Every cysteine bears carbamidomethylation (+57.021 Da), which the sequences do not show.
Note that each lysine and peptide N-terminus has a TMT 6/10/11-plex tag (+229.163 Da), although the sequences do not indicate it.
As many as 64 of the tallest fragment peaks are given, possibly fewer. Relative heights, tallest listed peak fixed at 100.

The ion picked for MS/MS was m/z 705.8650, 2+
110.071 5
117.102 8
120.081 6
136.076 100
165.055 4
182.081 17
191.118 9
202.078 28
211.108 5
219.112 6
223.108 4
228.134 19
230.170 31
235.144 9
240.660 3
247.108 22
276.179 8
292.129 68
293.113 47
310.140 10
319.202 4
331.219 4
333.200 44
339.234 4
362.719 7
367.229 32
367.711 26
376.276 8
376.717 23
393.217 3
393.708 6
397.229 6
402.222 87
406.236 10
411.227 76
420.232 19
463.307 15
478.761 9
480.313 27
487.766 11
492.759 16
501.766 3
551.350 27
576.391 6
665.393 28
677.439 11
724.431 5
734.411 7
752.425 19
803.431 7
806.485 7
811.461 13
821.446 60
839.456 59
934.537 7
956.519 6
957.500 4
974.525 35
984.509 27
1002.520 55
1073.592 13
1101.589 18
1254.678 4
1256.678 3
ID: HLANSSYVQY [confident]
Mods: only the fixed ones | Monoisotopic mass: 1409.7142 Da | Share of listed intensity explained: 70% | Cleavages seen: 9 of 9 | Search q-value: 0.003 | Neutral mass: 1409.715 Da | Cleavage: one end was not made by the enzyme | Residues whose order the peaks leave open: none
Assigned peaks:
110.071 5 imm H
117.102 8 ?
120.081 6 ?
136.076 100 imm Y
165.055 4 ?
182.081 17 y1
191.118 9 ?
202.078 28 ?
211.108 5 ?
219.112 6 ?
223.108 4 ?
228.134 19 internal VQ
230.170 31 whole tag
235.144 9 ?
240.660 3 ?
247.108 22 ?
276.179 8 ?
292.129 68 y2-H2O
293.113 47 y2-NH3
310.140 10 y2
319.202 4 ?
331.219 4 ?
333.200 44 ?
339.234 4 a1
362.719 7 ?
367.229 32 b1
367.711 26 b5-H2O 2+
376.276 8 ?
376.717 23 b5 2+
393.217 3 ?
393.708 6 ?
397.229 6 ?
402.222 87 ?
406.236 10 ?
411.227 76 b6-H2O 2+
420.232 19 b6 2+
463.307 15 ?
478.761 9 ?
480.313 27 b2
487.766 11 ?
492.759 16 b7-H2O 2+
501.766 3 b7 2+
551.350 27 b3
576.391 6 ?
665.393 28 b4
677.439 11 ?
724.431 5 a5
734.411 7 b5-H2O
752.425 19 b5
803.431 7 ?
806.485 7 ?
811.461 13 a6
821.446 60 b6-H2O
839.456 59 b6
934.537 7 ?
956.519 6 ?
957.500 4 ?
974.525 35 a7
984.509 27 b7-H2O
1002.520 55 b7
1073.592 13 a8
1101.589 18 b8
1254.678 4 ?
1256.678 3 ?

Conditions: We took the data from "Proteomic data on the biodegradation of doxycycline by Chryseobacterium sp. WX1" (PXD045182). The sample material stems from Chryseobacterium sp. P567. Conditions of this sample: strain: WX1; material: cells; time: 24 h; medium: doxycycline degradation medium. For digestion, trypsin was used. The fragmentation method was HCD, and the measurements were made on Orbitrap Exploris 480.